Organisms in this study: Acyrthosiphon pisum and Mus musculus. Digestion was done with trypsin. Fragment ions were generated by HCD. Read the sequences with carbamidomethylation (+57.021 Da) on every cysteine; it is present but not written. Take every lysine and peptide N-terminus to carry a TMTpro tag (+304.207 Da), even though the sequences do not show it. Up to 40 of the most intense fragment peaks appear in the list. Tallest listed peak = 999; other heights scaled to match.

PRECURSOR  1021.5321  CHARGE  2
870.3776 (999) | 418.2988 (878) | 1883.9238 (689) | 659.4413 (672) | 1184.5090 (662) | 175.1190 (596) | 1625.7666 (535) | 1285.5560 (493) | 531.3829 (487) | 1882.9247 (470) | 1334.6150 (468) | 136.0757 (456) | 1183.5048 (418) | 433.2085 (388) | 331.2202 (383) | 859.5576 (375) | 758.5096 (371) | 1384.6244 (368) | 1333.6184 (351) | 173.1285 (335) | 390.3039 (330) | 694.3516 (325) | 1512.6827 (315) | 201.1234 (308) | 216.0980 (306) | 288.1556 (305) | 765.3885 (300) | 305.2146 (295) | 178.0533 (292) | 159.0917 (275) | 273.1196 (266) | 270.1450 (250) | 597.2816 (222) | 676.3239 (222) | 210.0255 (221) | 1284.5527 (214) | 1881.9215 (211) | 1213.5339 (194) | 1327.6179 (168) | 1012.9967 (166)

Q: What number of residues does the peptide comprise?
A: Its length is 15 residues.

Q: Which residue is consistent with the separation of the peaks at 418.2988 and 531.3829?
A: gap=113.0841; residue=leucine or isoleucine (L/I); residue mass=113.0841

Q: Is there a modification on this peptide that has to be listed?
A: No.

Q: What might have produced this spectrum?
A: LLQVTPTDSGEYVCR, very high

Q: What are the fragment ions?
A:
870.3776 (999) y7 | 418.2988 (878) b1 | 1883.9238 (689) n/a | 659.4413 (672) b3 | 1184.5090 (662) n/a | 175.1190 (596) y1 | 1625.7666 (535) n/a | 1285.5560 (493) n/a | 531.3829 (487) b2 | 1882.9247 (470) n/a | 1334.6150 (468) n/a | 136.0757 (456) imm. Y | 1183.5048 (418) y10 | 433.2085 (388) n/a | 331.2202 (383) n/a | 859.5576 (375) b5 | 758.5096 (371) b4 | 1384.6244 (368) n/a | 1333.6184 (351) n/a | 173.1285 (335) n/a | 390.3039 (330) a1 | 694.3516 (325) n/a | 1512.6827 (315) n/a | 201.1234 (308) n/a | 216.0980 (306) n/a | 288.1556 (305) n/a | 765.3885 (300) n/a | 305.2146 (295) whole tag | 178.0533 (292) n/a | 159.0917 (275) n/a | 273.1196 (266) n/a | 270.1450 (250) n/a | 597.2816 (222) y4 | 676.3239 (222) n/a | 210.0255 (221) n/a | 1284.5527 (214) y11 | 1881.9215 (211) n/a | 1213.5339 (194) n/a | 1327.6179 (168) n/a | 1012.9967 (166) n/a

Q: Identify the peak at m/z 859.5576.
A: The peak at m/z 859.5576 is assigned to b5, which represents the first 5 residues (LLQVT), charge 1+.

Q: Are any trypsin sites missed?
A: None.

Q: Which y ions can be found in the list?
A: y1, y4, y7, y10 and y11.